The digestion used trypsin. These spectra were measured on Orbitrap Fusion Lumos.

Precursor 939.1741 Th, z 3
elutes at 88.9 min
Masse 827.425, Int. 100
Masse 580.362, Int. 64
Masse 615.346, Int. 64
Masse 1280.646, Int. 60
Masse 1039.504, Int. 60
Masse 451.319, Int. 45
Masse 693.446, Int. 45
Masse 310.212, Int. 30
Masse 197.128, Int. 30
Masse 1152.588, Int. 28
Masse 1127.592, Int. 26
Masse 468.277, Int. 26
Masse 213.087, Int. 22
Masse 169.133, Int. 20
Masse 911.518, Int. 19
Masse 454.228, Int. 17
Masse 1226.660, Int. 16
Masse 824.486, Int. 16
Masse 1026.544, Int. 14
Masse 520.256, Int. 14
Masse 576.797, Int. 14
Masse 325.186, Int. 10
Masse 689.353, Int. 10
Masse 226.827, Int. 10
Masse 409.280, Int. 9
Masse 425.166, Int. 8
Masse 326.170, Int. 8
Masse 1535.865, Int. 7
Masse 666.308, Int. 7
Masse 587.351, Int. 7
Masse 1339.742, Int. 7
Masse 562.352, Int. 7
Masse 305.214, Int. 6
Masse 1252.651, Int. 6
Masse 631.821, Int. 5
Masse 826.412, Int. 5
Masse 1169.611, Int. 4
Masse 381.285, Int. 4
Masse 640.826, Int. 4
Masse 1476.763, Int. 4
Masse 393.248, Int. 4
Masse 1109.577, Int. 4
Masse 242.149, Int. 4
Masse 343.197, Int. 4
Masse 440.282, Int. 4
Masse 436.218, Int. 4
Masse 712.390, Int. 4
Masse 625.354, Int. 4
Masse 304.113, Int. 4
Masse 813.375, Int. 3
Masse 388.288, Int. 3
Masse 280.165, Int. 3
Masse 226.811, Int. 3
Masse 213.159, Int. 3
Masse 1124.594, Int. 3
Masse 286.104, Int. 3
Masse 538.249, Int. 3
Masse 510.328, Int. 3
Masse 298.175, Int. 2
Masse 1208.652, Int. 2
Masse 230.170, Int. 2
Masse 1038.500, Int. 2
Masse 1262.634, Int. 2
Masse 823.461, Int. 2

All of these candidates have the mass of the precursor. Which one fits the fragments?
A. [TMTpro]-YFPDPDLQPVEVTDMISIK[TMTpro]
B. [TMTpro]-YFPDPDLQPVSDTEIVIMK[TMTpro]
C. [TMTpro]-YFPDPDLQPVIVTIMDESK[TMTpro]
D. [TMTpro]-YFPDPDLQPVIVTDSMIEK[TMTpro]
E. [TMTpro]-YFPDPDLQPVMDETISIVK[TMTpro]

Choice D, [TMTpro]-YFPDPDLQPVIVTDSMIEK[TMTpro].

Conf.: 99%
Annotated peaks:
827.425 b4
580.362 y2
615.346 b2
1280.646 b8
1039.504 b6
451.319 y1
693.446 y3
310.212 PVI internal
197.128 PV internal
1152.588 b7
1127.592 y7
468.277 b1
213.087 PD internal
169.133 PV-CO internal
911.518 y5
454.228 PDLQ internal
1226.660 y8
824.486 y4
1026.544 y6
325.186 QPV internal
409.280 PVIV internal
425.166 PDPD internal
326.170 PDL internal
1535.865 y11
666.308 PDPDLQ internal
587.351 a2
1339.742 y9
562.352 y2-H2O
305.214 intact tag
1252.651 a8
1476.763 b10
1109.577 y7-H2O
242.149 LQ internal
440.282 a1
625.354 PVIVTD internal
304.113 TDS internal
213.159 VI internal
1124.594 a7
286.104 TDS-H2O internal
538.249 PDPDL internal
510.328 PVIVT internal
1208.652 y8-H2O
1262.634 b8-H2O
823.461 y12-H2O++